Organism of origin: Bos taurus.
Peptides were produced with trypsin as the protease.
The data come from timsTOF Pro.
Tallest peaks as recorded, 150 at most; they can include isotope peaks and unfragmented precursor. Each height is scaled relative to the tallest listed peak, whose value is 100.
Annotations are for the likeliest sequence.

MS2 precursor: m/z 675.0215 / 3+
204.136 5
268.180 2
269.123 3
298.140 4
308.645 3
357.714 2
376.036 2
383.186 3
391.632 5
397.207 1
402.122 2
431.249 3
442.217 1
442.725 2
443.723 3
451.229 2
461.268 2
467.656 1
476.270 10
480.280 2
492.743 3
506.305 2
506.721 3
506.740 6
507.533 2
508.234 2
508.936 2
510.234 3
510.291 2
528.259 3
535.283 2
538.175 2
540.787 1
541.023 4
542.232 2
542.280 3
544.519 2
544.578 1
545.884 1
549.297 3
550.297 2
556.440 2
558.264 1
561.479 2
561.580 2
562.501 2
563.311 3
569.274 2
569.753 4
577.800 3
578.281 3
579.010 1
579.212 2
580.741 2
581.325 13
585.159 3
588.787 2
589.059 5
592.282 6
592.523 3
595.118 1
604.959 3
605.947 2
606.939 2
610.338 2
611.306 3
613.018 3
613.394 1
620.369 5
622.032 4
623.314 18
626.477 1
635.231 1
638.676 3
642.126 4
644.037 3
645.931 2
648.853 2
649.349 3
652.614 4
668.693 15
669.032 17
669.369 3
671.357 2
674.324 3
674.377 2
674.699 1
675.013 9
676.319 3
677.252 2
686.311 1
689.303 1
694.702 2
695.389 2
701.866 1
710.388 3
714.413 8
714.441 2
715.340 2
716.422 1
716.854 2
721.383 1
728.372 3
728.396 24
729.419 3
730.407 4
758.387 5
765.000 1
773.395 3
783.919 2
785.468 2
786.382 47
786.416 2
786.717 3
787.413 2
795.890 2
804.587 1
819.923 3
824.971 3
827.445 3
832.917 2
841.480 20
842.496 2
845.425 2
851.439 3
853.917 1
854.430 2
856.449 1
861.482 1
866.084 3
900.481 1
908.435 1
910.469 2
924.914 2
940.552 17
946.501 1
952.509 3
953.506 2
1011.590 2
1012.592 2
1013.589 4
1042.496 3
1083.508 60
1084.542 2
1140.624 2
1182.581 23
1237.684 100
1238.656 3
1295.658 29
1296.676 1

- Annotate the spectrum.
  {"204.136": "y2 +GK", "480.280": "y4 +YI", "581.325": "y5 +T", "728.396": "y6 +F", "841.480": "y7 +L", "940.552": "y8 +V", "1011.590": "y9 +A", "506.305": "y9 2+", "1140.624": "y10 +E", "1237.684": "y11 +P", "510.234": "b5", "623.314": "b6 +L", "786.382": "b7 +Y", "442.217": "b8 2+ +P", "506.740": "b9 2+ +E", "1083.508": "b10 +A", "1182.581": "b11 +V", "1295.658": "b12 +L", "853.917": "b15 2+ +FTY", "910.469": "b16 2+ +I", "563.311": "y5-H2O", "710.388": "y6-H2O", "610.338": "y11-H2O 2+", "946.501": "y17-H2O 2+", "758.387": "a7", "298.140": "int(PEA)", "397.207": "int(PEAV)", "510.291": "int(PEAVL)", "1012.592": "y9 iso1"}

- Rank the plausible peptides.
  - LHSGDLYPEAVLFTYIGK | almost certain, 99%

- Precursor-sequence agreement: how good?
  Calculated m/z: 675.0227; error: -1.8 ppm.